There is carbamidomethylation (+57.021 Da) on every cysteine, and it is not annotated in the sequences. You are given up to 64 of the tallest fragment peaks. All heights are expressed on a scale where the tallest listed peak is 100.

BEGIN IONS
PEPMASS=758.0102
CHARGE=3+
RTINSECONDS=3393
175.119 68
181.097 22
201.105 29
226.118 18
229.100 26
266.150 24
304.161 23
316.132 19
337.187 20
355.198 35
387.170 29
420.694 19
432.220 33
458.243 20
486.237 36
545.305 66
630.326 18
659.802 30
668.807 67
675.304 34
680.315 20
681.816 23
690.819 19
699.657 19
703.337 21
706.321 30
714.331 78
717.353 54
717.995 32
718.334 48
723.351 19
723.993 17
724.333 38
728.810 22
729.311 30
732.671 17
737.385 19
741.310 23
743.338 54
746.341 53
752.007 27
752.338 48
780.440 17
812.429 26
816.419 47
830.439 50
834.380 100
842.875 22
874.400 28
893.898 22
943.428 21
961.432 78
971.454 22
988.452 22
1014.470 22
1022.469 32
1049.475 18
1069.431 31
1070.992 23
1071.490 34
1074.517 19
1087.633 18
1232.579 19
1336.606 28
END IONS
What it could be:
- MPSAVGYQPTLGTDVGDLQER + a calcium ion in place of two protons (+37.947 Da) (site open): 0.90
Source protein: ATP synthase subunit beta (atpD, P26527); Neutral mass: 2271.009 Da
Assignments:
ion	m/z
y1+	175.119
y2+	304.161
y3+	432.220
y4+	545.305
y6+	717.353
y7+	816.419
y16++	893.898
y17++	943.428
y19++	1022.469
y20++	1070.992
y20+++	714.331
b2+	229.100
b3+	316.132
b4+	387.170
b5+	486.237
b7+	706.321
b8+	834.380
b10-H2O+	1014.470
a2+	201.105
a5+	458.243
prec-H2O+++	752.007
prec-NH3+++	752.338
int. PSAV	355.198
y20++ M+1	1071.490

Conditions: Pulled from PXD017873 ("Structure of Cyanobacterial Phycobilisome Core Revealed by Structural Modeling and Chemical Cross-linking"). organism=Synechocystis sp. PCC 6803 substr. GT-S. Experimental condition: treatment: BS3 chemical cross-linking. The protease used was trypsin. These spectra were measured on Q Exactive HF.